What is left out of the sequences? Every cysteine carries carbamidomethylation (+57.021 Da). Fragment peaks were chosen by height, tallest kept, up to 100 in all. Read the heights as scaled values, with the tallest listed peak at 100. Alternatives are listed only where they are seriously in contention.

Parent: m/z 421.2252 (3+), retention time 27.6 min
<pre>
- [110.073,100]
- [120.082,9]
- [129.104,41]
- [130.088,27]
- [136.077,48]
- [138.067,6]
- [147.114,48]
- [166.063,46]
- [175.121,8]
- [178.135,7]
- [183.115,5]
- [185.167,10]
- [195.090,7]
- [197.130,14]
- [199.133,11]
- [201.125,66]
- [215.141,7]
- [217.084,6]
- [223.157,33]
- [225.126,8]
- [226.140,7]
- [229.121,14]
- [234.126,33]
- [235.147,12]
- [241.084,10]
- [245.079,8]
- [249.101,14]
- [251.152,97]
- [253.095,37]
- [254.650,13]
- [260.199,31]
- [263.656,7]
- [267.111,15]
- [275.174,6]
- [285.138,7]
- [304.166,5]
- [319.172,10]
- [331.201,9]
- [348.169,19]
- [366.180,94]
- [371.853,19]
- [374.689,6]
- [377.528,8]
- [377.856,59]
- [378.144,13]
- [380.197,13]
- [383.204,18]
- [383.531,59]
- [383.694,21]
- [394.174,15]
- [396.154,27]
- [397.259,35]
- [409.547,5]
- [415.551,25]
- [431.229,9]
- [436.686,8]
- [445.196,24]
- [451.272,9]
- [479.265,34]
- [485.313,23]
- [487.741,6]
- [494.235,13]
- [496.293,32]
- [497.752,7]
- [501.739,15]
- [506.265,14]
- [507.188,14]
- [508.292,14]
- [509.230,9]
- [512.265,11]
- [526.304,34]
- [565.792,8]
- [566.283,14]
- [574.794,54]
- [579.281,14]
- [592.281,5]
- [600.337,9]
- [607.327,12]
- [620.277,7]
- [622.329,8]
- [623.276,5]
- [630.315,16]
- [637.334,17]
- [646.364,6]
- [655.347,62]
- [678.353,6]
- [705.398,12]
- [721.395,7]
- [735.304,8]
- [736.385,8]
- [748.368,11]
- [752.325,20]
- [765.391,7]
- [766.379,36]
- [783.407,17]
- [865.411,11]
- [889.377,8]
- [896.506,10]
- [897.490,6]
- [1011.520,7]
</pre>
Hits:
1. IHDLQEEHIK | confident
Precursor mass error: +6.0 ppm
Share of listed intensity explained: 64%
Cleavages seen: 9 of 9
Protein: Kinesin-like protein KIF3B (KIF3B, O15066)
Protein positions: 555-564
Measured neutral mass: 1260.654 Da
Order not shown by the fragments: none
Interpreted peaks: 147.114 = y1; 260.199 = y2; 397.259 = y3; 199.133 = y3^2+; 526.304 = y4; 263.656 = y4^2+; 655.347 = y5; 783.407 = y6; 1011.520 = y8; 506.265 = y8^2+; 574.794 = y9^2+; 383.531 = y9^3+; 251.152 = b2; 366.180 = b3; 479.265 = b4; 607.327 = b5; 304.166 = b5^2+; 865.411 = b7; 501.739 = b8^2+; 129.104 = y1-H2O; 130.088 = y1-NH3; 508.292 = y4-H2O; 254.650 = y4-H2O^2+; 637.334 = y5-H2O; 319.172 = y5-H2O^2+; 765.391 = y6-H2O; 766.379 = y6-NH3; 383.204 = y6-H2O^2+; 383.694 = y6-NH3^2+; 497.752 = y8-NH3^2+; 565.792 = y9-H2O^2+; 566.283 = y9-NH3^2+; 348.169 = b3-H2O; 223.157 = a2; 451.272 = a4; 415.551 = parent-NH3^3+; 201.125 = DL-CO internal; 229.121 = DL internal; 249.101 = EH-H2O internal; 253.095 = HD internal; 267.111 = EH internal; 378.144 = EEH-H2O internal; 380.197 = EHI internal; 396.154 = EEH internal; 110.073 = imm(H)

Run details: The sample derives from Homo sapiens. Fragmentation: HCD.